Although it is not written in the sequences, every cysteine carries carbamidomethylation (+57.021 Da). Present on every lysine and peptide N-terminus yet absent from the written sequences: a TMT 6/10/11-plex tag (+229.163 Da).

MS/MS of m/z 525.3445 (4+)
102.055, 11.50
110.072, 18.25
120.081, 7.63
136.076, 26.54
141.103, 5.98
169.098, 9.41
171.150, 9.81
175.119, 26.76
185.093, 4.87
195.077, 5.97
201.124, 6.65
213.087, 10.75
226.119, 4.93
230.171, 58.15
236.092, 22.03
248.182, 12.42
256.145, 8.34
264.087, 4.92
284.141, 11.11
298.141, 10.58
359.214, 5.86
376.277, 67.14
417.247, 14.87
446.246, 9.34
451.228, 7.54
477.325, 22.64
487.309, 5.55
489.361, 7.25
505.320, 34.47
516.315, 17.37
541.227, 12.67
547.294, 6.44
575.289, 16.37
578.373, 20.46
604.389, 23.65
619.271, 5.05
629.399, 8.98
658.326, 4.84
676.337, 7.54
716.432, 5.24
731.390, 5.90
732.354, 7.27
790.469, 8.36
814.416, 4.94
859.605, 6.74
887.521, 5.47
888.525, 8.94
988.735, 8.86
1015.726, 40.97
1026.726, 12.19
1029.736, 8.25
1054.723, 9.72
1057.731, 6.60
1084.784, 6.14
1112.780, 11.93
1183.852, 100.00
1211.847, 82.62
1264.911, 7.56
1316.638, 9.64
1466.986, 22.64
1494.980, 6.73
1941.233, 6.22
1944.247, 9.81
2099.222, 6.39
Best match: KAKPVPWVEK [99%]
PTMs: only the fixed ones
Chemical formula: C89[13C]16H172N18[15N]4O21
Error: +0.2 ppm
Explained intensity: 49%
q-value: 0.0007
Protein: Replication factor C subunit 4 (RFC4, P35249)
Position in protein: 34-43
Order not fixed by the main ion series: K1-K3
Assignments:
102.055,imm. E
230.171,cleaved tag
376.277,y1
487.309,y2-H2O
505.320,y2
604.389,y3
790.469,y4
887.521,y5
1015.726,b3
1084.784,a4
1112.780,b4
1183.852,a5
1211.847,b5
1466.986,a7
1494.980,b7

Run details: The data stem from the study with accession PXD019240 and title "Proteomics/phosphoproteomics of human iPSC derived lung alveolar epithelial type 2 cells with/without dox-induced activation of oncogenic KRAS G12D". Species: Homo sapiens. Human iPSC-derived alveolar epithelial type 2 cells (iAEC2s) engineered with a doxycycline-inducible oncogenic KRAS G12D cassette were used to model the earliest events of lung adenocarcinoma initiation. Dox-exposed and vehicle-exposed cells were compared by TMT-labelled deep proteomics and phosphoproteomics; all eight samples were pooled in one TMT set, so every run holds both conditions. Sample conditions: strain: iPSC line with NKX2-1 GFP and SFTPC tdTomato reporters; material: iPSC-derived alveolar epithelial type 2 cells; genotype: doxycycline-inducible KRAS G12D in AAVS1; extract: whole proteome; tmt mix: doxycycline vs vehicle. Proteolysis was carried out with trypsin. The mass spectrometer was Q Exactive HF-X. The peak lists were processed by MaxQuant, which moves fragments of known charge to their 1+ m/z.